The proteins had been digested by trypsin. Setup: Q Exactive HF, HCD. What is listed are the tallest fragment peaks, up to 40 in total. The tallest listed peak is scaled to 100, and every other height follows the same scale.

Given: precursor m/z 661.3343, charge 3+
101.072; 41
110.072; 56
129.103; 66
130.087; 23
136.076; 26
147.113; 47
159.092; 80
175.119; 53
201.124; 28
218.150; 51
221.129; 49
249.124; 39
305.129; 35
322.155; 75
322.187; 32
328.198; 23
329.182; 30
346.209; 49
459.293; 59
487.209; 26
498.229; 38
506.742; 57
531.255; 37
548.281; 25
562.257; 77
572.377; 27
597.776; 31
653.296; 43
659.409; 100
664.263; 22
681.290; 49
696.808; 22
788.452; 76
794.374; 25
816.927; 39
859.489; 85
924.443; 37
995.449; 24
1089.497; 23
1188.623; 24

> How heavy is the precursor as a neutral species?
It is 1980.981 Da, since (m/z − 1.00728) × 3 gives that value.

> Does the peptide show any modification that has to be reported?
None to report.

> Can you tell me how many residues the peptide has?
It has 18 residues.

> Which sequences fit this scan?
WYHGHISGGQAESLLQAK
Conf.: 0.99
Competing matches: none in contention

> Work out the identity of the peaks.
101.072 [immonium Q], 110.072 [immonium H], 129.103 [y1-H2O], 130.087 [y1-NH3], 136.076 [immonium Y], 147.113 [y1], 159.092 [immonium W], 201.124 [y2-NH3], 218.150 [y2], 322.155 [a2], 328.198 [y3-H2O], 329.182 [y3-NH3], 346.209 [y3], 459.293 [y4], 487.209 [b3], 498.229 [b9²⁺], 562.257 [b10²⁺], 572.377 [y5], 597.776 [b11²⁺], 653.296 [b12-H2O²⁺], 659.409 [y6], 681.290 [b5], 696.808 [b13-H2O²⁺], 788.452 [y7], 794.374 [b6], 816.927 [y16²⁺], 859.489 [y8], 995.449 [b9], 1188.623 [y12]

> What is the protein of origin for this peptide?
Tyrosine-protein phosphatase non-receptor type 6 (Ptpn6, P29351), residues 110 to 127.

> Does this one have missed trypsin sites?
No missed cleavages.

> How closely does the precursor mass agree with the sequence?
The theoretical m/z is 661.3341, which gives an error of +0.2 ppm.

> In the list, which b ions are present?
b3, b5, b6, b9, b10 and b11.